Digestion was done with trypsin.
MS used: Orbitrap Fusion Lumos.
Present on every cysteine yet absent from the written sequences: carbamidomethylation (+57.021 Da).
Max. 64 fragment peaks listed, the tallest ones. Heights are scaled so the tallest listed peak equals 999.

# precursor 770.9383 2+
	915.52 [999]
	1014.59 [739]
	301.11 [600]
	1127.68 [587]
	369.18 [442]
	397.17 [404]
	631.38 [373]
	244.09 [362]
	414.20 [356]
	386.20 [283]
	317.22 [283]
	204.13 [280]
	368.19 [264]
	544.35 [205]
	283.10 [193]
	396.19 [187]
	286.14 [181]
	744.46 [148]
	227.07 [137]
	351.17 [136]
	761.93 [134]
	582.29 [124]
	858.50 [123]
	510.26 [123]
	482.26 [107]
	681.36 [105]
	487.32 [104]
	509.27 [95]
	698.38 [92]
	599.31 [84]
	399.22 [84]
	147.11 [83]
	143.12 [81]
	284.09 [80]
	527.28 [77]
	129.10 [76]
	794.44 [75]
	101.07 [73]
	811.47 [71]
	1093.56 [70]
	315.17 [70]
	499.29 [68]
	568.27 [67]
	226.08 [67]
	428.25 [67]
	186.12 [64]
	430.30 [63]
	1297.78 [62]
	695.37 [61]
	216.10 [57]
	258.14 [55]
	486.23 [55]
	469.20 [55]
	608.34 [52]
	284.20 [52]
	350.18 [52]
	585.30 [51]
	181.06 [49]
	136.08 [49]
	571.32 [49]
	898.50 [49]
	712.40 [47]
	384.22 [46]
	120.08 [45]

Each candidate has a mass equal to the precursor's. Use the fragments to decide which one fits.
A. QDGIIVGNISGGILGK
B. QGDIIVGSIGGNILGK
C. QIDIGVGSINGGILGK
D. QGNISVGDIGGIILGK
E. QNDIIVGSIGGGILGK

QDGIIVGNISGGILGK, option A. Matched b and y ions by option: 17 for A, 12 for B, 10 for C, 5 for D and 7 for E.

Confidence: 0.99
Fragment assignments: 915.52 = y10 | 1014.59 = y11 | 301.11 = b3 | 1127.68 = y12 | 397.17 = b4-NH3 | 631.38 = y7 | 244.09 = b2 | 414.20 = b4 | 386.20 = a4 | 317.22 = y3 | 204.13 = y2 | 544.35 = y6 | 283.10 = b3-H2O | 396.19 = b4-H2O | 286.14 = DGI internal | 744.46 = y8 | 227.07 = b2-NH3 | 761.93 = parent-H2O++ | 858.50 = y9 | 510.26 = b5-NH3 | 487.32 = y5 | 509.27 = b5-H2O | 399.22 = DGII internal | 147.11 = y1 | 284.09 = b3-NH3 | 527.28 = b5 | 129.10 = y1-H2O | 101.07 = a1 | 1093.56 = b12-H2O | 315.17 = NIS internal | 499.29 = y11-NH3++ | 226.08 = b2-H2O | 186.12 = y2-H2O | 430.30 = y4 | 1297.78 = y14 | 216.10 = a2 | 258.14 = ISG internal | 608.34 = b6-H2O | 284.20 = GII internal | 898.50 = y10-NH3 | 384.22 = IVGN internal